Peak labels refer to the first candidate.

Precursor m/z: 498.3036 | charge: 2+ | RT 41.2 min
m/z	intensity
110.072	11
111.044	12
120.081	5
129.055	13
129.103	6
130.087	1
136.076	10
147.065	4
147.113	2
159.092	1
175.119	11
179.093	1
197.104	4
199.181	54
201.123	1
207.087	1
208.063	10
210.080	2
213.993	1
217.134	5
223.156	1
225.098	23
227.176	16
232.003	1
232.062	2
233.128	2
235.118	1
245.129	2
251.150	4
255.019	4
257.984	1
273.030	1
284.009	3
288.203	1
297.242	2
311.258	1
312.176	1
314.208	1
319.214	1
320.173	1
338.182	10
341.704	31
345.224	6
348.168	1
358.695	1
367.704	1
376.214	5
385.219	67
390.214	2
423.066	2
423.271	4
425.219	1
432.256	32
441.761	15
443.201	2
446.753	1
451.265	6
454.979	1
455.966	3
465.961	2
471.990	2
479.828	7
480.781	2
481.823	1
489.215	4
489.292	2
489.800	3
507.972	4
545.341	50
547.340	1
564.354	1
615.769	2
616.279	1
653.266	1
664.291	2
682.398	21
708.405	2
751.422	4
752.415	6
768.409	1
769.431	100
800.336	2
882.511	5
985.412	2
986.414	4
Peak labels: 110.072: H immonium, 175.119: y1, 197.104: SH-CO internal, 199.181: a2, 201.123: IS internal, 207.087: SH-H2O internal, 217.134: b4-H2O^2+, 223.156: HL-CO internal, 225.098: SH internal, 227.176: b2, 251.150: HL internal, 288.203: y2, 314.208: b3, 320.173: ISH-H2O internal, 338.182: ISH internal, 341.704: y6^2+, 345.224: y3, 376.214: y7-H2O^2+, 385.219: y7^2+, 423.271: a4, 432.256: y4, 441.761: y8^2+, 451.265: b4, 545.341: y5, 564.354: b5, 682.398: y6, 708.405: b7, 751.422: y7-H2O, 769.431: y7, 882.511: y8
Assignment: LISHLSGIR (99%)
Modifications: none
Precursor error: +0.3 ppm
Matched intensity: 76%
Bond coverage: 8 of 8
From protein: Serine beta-lactamase-like protein LACTB, mitochondrial (LACTB, P83111)
Protein positions: 213-221
Species: Homo sapiens
Neutral mass: 994.593 Da
Stretches of unproven order: none

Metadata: Origin (species): Homo sapiens. Fragment ions were generated by HCD.